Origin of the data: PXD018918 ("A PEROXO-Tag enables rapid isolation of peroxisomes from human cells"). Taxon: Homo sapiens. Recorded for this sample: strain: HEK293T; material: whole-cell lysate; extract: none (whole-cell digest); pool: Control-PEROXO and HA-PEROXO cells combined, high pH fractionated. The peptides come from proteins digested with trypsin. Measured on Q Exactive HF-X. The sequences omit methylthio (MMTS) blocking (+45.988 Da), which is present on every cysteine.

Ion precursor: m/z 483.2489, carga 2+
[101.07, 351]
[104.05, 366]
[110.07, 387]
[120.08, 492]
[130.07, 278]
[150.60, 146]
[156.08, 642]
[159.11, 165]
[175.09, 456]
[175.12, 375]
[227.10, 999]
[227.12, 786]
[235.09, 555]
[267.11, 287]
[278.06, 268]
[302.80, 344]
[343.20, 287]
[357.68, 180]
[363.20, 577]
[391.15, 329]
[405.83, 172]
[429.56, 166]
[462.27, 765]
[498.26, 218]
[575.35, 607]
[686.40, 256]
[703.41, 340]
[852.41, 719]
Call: ICQIVSTR
Conf.: confident
Chemical formula: C39H72N12O12S2; Monoisotopic mass: 964.4834 Da; Precursor mass error: -0.2 ppm; Bonds covered: 6 of 7; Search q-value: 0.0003; Protein match: Hexokinase-2 (HK2, P52789); Residues: 374-381; Observed mass: 964.483 Da; Stretches of unproven order: S6-T7
Peak labels:
175.12  y1
363.20  y3
462.27  y4
575.35  y5
703.41  y6
852.41  y7
391.15  b3
343.20  y6-H2O 2+
235.09  a2
278.06  internal CQ
101.07  Imm-Q